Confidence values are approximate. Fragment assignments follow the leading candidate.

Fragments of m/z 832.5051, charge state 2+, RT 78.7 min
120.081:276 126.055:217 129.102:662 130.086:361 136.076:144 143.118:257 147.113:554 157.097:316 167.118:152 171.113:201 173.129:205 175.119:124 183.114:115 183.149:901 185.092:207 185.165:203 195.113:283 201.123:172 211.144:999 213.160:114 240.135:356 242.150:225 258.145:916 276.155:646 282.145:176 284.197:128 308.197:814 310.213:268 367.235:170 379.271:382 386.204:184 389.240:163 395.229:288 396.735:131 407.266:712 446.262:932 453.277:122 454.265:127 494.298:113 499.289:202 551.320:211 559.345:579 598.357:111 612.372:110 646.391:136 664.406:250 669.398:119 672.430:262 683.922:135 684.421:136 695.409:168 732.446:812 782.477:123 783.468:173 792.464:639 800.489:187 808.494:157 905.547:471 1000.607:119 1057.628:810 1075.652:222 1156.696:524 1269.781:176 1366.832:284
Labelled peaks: 211.144: int(PL), 446.262: y4, 258.145: y2-H2O, 183.149: int(PL-CO), 308.197: int(PPL), 732.446: y14^2, 1057.628: y10, 407.266: int(PPLV), 129.102: y1-H2O, 276.155: y2, 559.345: y5, 147.113: y1, 1156.696: y11, 130.086: y1-NH3, 157.097: int(VG), 395.229: b4, 1366.832: y13, 195.113: int(PP), 310.213: int(PLV), 672.430: y6, 143.118: int(LG-CO), 664.406: b7, 242.150: int(IQ), 551.320: int(PPLVGS), 185.092: int(SP), 173.129: a2, 185.165: int(LV-CO), 171.113: int(LG), 800.489: y7, 386.204: int(GSIQ), 282.145: int(SPP), 1269.781: y12, 783.468: y7-NH3, 201.123: b2, 367.235: a4, 389.240: y3, 167.118: int(PP-CO), 684.421: y13^2 M+1, 646.391: b7-H2O, 683.922: y13^2, 284.197: int(ILG), 454.265: int(PLVGS), 782.477: y7-H2O, 1000.607: y9, 183.114: b2-H2O, 213.160: int(LV)
Sequences that fit:
1. ISPPLVGSIQILGIEK, 0.99
Chemical formula: C77H134N18O22
Monoisotopic mass: 1662.9920 Da
Precursor error: +2.2 ppm
Matched intensity: 80%
Cleavages seen: 13 of 15
Protein: Glutamate--tRNA ligase (gltX, Q73R87)
Position in protein: 478-493
Species: Treponema denticola

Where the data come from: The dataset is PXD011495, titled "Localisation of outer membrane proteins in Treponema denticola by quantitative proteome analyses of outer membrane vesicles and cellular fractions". Taxon: Treponema denticola ATCC 35405. The sample: strain: ATCC 35405. Digestion protease: trypsin. Setup: Q Exactive, HCD.